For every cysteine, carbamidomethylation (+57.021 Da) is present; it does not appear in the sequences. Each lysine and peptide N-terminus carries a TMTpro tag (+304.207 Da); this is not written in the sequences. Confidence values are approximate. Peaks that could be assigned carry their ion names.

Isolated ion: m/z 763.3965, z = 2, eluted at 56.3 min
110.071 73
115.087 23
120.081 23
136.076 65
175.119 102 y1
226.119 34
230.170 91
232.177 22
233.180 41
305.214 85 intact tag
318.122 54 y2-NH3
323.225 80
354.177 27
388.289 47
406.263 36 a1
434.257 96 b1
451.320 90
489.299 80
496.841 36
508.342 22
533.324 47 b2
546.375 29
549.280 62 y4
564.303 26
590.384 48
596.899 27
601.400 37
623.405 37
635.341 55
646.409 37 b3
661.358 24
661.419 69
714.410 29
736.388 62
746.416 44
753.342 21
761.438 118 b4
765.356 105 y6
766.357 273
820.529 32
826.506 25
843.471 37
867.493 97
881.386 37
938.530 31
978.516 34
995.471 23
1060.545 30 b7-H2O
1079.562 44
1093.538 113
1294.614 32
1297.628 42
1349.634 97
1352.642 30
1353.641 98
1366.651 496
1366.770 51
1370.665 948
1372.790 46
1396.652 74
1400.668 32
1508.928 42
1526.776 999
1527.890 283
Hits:
* EVLDSETLCR - probable, 90%
Modified residues: only the fixed ones | Molecular formula: C57[13C]7H109N15[15N]2O23S | Calculated mass: 1524.7778 Da | Precursor error: +0.4 ppm | Cleavages seen: 6 of 9 | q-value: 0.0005 | Protein: Serine/threonine-protein kinase STK11 (Stk11, D4AE59)

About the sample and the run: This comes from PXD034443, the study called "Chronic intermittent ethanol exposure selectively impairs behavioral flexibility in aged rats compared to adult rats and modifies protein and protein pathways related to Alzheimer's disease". The sample was prepared from Rattus norvegicus. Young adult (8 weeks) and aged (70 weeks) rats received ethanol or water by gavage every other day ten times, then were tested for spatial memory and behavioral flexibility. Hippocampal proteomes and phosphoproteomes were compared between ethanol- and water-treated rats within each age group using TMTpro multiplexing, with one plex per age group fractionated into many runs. Sample conditions: material: hippocampus; time: young adult (8 weeks old at start); tmt mix: ethanol gavage and water gavage rats; fraction: 12. Digestion enzyme: trypsin. For these measurements the instrument was Q Exactive HF.